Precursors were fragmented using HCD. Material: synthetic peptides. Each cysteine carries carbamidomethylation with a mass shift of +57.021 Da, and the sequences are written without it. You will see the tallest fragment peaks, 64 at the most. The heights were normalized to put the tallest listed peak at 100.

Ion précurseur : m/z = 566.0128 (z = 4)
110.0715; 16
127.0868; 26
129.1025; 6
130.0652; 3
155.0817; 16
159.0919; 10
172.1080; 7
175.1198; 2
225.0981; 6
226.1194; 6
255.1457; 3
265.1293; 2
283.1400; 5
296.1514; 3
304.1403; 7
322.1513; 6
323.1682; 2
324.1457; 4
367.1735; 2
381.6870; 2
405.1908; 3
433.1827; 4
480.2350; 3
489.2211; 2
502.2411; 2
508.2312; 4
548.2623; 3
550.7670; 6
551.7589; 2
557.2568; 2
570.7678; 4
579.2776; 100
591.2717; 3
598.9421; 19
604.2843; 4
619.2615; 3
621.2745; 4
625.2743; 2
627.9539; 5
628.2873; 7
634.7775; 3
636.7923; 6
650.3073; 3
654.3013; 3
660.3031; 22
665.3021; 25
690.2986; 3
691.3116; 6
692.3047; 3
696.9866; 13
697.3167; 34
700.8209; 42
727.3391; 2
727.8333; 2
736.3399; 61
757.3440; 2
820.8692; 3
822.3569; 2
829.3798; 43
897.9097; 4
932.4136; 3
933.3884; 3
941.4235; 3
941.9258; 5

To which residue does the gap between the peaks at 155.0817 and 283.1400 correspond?
Difference 128.0583, in line with glutamine (Q) (residue mass 128.0586).

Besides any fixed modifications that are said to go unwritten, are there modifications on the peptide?
Negative.

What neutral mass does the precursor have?
Neutral mass: 2260.022 Da; formula: (m/z − 1.00728) × 4.

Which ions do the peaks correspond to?
175.1198: y1 +R
489.2211: y4 +CGP
323.1682: y5++ +R
502.2411: y8++ +TQE
550.7670: y9++ +P
579.2776: y10++ +G
636.7923: y11++ +D
665.3021: y12++ +G
700.8209: y13++ +A
736.3399: y14++ +A
829.3798: y15++ +W
897.9097: y16++ +H
598.9421: y16+++
941.4235: y17++ +S
627.9539: y17+++
660.3031: y18+++ +P
551.7589: y20++++ +PQ
155.0817: b2 +GP
283.1400: b3 +Q
604.2843: b6 +PSH
757.3440: y6-NH3
570.7678: y10-NH3++
692.3047: y13-NH3++
727.3391: y14-H2O++
727.8333: y14-NH3++
820.8692: y15-NH3++
932.4136: y17-H2O++
265.1293: b3-H2O
621.2745: b13-NH3++
127.0868: a2
255.1457: a3
225.0981: internal SH
226.1194: internal PQ
296.1514: internal HW-CO
304.1403: internal PSH-H2O
322.1513: internal PSH
324.1457: internal HW
508.2312: internal PSHW
650.3073: internal PSHWAA
110.0715: H immonium
159.0919: W immonium
628.2873: y17+++ iso1
941.9258: y17++ iso1

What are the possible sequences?
1. GPQPSHWAAGDGPTQERCGPR 0.99